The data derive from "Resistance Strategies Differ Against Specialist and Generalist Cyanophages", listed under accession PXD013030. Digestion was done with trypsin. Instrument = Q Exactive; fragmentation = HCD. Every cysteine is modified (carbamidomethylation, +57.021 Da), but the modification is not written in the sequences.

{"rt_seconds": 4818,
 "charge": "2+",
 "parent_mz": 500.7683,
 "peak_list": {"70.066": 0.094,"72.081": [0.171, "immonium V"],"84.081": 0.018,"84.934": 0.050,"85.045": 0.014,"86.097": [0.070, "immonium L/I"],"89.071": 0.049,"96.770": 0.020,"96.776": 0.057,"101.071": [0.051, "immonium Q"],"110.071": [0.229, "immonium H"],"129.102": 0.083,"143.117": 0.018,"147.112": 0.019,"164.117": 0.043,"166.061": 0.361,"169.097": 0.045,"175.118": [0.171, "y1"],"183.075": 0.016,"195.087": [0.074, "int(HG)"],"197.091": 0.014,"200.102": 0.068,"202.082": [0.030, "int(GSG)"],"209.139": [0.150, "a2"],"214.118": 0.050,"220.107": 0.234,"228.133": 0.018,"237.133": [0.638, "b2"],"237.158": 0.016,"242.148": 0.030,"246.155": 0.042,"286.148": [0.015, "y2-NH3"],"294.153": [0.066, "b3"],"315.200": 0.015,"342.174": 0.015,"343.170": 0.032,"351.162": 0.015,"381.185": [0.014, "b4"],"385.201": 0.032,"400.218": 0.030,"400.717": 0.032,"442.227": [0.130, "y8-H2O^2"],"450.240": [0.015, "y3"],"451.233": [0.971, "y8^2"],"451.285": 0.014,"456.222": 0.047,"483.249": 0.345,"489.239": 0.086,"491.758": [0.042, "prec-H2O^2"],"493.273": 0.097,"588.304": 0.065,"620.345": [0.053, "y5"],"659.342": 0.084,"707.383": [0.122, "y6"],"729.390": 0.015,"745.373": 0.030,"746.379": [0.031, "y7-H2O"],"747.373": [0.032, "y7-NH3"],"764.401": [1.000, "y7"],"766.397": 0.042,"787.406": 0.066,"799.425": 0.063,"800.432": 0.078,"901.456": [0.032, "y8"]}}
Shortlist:
1. VHGSGLFQR	very high, 99%
Theoretical neutral mass: 999.5250 Da
Precursor mass error: -3.0 ppm
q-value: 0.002
Residues the ladder does not order: G5-L6, F7-Q8